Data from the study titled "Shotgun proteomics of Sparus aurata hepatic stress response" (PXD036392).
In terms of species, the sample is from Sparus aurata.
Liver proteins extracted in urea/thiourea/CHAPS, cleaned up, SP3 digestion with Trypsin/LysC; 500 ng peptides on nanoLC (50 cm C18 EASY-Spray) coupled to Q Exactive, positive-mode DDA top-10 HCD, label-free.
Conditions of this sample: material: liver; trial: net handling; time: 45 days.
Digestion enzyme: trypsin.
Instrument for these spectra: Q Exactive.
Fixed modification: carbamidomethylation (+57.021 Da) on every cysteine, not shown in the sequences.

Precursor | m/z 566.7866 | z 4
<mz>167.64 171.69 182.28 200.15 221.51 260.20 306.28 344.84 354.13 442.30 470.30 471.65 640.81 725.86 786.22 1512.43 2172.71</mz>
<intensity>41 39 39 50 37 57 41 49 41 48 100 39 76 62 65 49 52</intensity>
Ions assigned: 260.20 y2; 442.30 a4; 470.30 b4; 640.81 y11++; 725.86 y13++
Possible sequences:
1. KLDLPSCAVDAASERDFELK - 60%
2. something unlisted - 40%